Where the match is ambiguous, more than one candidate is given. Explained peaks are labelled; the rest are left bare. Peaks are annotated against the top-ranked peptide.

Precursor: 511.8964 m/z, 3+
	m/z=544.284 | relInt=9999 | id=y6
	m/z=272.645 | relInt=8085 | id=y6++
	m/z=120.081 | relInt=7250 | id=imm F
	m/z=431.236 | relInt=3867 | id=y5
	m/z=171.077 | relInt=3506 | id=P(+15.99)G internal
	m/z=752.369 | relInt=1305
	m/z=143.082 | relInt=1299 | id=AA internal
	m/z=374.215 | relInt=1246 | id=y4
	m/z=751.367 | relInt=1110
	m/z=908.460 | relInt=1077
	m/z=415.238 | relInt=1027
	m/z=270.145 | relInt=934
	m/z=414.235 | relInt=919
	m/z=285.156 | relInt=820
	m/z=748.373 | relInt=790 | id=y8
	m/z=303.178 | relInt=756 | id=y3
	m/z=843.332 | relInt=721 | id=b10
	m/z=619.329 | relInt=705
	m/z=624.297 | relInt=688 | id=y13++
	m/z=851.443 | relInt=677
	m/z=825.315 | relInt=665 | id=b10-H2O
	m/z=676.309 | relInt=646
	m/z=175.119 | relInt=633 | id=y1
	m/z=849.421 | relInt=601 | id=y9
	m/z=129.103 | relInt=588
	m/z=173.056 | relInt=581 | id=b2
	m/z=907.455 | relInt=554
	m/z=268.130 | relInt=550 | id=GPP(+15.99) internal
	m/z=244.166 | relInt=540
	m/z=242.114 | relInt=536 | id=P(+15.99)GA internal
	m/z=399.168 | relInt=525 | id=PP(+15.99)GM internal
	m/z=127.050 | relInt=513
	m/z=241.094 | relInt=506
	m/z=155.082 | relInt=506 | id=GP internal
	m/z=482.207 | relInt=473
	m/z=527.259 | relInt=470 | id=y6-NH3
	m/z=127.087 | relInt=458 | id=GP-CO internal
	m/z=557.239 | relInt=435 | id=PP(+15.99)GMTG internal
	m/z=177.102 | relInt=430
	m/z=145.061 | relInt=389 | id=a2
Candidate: GDGGPP(+15.99)GMTGFP(+15.99)GAAGR
How sure: 0.65

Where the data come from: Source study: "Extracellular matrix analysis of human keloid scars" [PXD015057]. Taxonomy: Homo sapiens. Sample conditions: material: dermis (de-epithelialized skin); extract: 4 M guanidine hydrochloride (integral ECM fraction). Protease for the digest: trypsin. For these measurements the instrument was Q Exactive.